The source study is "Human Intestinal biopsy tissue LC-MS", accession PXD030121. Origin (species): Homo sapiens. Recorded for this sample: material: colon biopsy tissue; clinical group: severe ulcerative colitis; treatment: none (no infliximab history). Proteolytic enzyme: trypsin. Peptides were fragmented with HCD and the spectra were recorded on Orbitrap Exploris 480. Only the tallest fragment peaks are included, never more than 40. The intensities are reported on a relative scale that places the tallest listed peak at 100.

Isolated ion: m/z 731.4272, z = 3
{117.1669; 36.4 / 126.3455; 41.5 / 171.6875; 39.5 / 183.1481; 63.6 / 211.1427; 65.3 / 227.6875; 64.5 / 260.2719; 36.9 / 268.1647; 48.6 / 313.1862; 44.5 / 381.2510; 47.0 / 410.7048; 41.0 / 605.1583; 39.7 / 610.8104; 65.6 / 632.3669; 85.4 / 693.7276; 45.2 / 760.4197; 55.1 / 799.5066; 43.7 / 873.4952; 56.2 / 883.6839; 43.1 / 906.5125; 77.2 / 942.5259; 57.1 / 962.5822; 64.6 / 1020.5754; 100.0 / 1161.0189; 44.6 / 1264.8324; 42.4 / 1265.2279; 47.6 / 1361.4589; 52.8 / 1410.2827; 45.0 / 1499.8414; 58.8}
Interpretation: LPVAPSKPTAPIFLQGLSDLK
Certainty: 90%
PTMs: none; Chemical formula: C103H170N24O28; Monoisotopic mass: 2191.2616 Da; Precursor error: -0.9 ppm; Matched intensity: 49%; Backbone bonds with an ion: 8 of 20; Protein: Myosin light chain kinase, smooth muscle (MYLK, Q15746); Position in protein: 613-633; Protein's organism: Homo sapiens; Termini: one end was not made by the enzyme; Residues the ladder does not order: L1-P2, V3-A4, P5-K7, P8-A10, P11-I12, G16-K21
Interpreted peaks: y6 at 632.3669, y7 at 760.4197, y8 at 873.4952, y9 at 1020.5754, y14 at 1499.8414, y17++ at 906.5125, b2 at 211.1427, b4 at 381.2510, b10 at 962.5822, a2 at 183.1481, PVA internal at 268.1647, PSK internal at 313.1862